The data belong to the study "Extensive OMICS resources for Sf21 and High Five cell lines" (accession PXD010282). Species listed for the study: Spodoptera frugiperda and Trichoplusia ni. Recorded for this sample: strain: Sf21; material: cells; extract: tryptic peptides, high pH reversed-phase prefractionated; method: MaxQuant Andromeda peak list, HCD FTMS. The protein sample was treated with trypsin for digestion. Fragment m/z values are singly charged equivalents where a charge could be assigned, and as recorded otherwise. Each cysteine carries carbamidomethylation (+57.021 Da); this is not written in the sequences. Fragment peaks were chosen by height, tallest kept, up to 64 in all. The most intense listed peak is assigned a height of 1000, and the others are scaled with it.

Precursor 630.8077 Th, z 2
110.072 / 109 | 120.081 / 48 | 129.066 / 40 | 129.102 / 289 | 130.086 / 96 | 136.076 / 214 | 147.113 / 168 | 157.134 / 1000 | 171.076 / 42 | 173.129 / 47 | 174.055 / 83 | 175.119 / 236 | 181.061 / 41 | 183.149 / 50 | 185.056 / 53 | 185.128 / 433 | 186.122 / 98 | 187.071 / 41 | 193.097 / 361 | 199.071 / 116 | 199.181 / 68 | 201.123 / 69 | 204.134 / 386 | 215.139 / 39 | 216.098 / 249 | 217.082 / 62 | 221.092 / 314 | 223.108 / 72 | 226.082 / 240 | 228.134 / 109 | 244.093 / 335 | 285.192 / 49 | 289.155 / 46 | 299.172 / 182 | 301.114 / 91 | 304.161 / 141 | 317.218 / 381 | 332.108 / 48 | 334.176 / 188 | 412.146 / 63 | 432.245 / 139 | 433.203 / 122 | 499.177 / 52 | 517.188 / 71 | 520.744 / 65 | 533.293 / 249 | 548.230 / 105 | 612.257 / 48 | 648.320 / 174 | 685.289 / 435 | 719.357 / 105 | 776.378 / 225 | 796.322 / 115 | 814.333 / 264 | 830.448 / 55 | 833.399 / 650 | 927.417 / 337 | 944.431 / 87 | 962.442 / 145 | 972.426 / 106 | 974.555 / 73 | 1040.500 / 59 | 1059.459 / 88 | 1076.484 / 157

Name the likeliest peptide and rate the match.
ALNEGGADTDLGK
ID confidence: near certain

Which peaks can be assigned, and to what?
{"y1": 147.113, "y2": 204.134, "y3": 317.218, "y4": 432.245, "y5": 533.293, "y6": 648.320, "y7": 719.357, "y8": 776.378, "y9": 833.399, "y10": 962.442, "y11": 1076.484, "b2": 185.128, "b3": 299.172, "y1-H2O": 129.102, "y1-NH3": 130.086, "y2-H2O": 186.122, "y10-H2O": 944.431, "y11-NH3": 1059.459, "a2": 157.134, "internal-GA": 129.066, "internal-EG": 187.071, "internal-DT-H2O": 199.071, "internal-NE-CO": 216.098, "internal-DT": 217.082, "internal-NE-H2O": 226.082, "internal-LN": 228.134, "internal-NE": 244.093, "internal-NEG": 301.114, "internal-DTD": 332.108}

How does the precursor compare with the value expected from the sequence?
The computed m/z is 630.8070; the error is therefore +1.2 ppm.

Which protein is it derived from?
SFRICE_009715 (LOC118262819, A0A2H1V063, Spodoptera frugiperda), residues 351 to 363.